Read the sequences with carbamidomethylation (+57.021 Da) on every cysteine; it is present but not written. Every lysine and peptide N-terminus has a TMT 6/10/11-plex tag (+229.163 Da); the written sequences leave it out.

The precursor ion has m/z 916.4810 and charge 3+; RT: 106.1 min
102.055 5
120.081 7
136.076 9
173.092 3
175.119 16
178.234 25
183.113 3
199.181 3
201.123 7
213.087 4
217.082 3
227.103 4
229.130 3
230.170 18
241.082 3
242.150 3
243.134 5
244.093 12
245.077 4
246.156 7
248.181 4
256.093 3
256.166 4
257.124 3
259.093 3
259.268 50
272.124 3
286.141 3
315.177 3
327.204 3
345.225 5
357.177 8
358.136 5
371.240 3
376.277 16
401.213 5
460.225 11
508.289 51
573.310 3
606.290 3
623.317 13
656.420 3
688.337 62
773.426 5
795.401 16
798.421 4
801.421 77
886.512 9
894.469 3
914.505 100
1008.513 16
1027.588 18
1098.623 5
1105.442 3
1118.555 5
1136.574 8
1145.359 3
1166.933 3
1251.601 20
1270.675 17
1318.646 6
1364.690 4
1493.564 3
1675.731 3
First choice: DDIDLLLAGDLLN[Deamidated]QNVTAN[Deamidated]YVAR - firm
Modifications: deamidation on N13 and deamidation on N19
Chemical formula: C117[13C]4H196N29[15N]O42
Theoretical neutral mass: 2746.4228 Da
Error: -0.6 ppm
Intensity explained: 74%
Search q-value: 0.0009
From protein: Stage V sporulation protein AD (spoVAD, P40869)
Protein positions: 75-97
Species: Bacillus subtilis
Precursor neutral mass: 2746.421 Da
Residues whose order the peaks leave open: D1-D2, G9-D10, T17-A18
Identified fragments:
  136.076 Y immonium
  173.092 TA internal
  175.119 y1+
  183.113 VT-H2O internal
  201.123 VT internal
  229.130 y2-NH3+
  230.170 whole tag
  242.150 LAG internal
  244.093 N[Deamidated]Q internal
  246.156 y2+
  286.141 GDL internal
  345.225 y3+
  357.177 LN[Deamidated]Q internal
  358.136 N[Deamidated]QN internal
  460.225 b2+
  508.289 y4+
  573.310 b3+
  606.290 y5-NH3+
  623.317 y5+
  688.337 b4+
  773.426 a5+
  795.401 y7+
  801.421 b5+
  886.512 a6+
  894.469 y8+
  914.505 b6+
  1008.513 y9+
  1027.588 b7+
  1098.623 b8+
  1118.555 y10-H2O+
  1136.574 y10+
  1251.601 y11+
  1270.675 b10+
  1364.690 y12+

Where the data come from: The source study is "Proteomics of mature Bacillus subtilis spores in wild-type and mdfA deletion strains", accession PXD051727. This one is from Bacillus subtilis PY79. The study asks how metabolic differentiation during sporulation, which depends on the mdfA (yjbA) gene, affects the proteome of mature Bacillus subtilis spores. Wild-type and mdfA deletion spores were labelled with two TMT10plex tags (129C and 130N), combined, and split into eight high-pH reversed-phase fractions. Sample conditions: strain: PY79; material: mature spores; extract: high pH reversed-phase peptide fraction; fraction: 1. Peptides were produced with trypsin as the protease. Data acquired on Orbitrap Fusion.